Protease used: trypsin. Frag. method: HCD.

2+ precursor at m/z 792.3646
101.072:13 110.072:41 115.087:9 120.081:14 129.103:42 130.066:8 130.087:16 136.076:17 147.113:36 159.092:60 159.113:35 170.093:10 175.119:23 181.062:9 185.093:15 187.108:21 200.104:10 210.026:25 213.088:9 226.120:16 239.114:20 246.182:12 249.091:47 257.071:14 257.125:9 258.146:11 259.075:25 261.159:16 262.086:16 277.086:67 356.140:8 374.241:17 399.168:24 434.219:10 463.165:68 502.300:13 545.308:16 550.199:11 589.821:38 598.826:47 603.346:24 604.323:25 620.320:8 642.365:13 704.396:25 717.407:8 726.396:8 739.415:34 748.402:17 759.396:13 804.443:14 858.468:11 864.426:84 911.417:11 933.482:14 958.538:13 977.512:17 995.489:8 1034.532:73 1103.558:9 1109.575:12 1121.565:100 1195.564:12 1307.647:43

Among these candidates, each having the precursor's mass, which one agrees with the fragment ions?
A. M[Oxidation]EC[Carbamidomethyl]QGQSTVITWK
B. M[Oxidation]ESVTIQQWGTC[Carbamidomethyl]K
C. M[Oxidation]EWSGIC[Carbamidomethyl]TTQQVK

(C)
Ion types: b and y; matched: 3 for A, 3 for B and 14 for C.

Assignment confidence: 0.99
Fragment matches: immonium Q = 101.07; y1-H2O = 129.10; y1-NH3 = 130.09; y1 = 147.11; immonium W = 159.09; b2-CH4SO = 213.09; y2 = 246.18; a2 = 249.09; internal-QQ = 257.13; internal-SGI = 258.15; b2-H2O = 259.08; internal-C[Carbamidomethyl]T = 262.09; b2 = 277.09; y3 = 374.24; b3-CH4SO = 399.17; b3 = 463.17; y4 = 502.30; b4 = 550.20; y5 = 603.35; y6 = 704.40; y7 = 864.43; y8 = 977.51; y9 = 1034.53; y10-H2O = 1103.56; y10 = 1121.57; y11 = 1307.65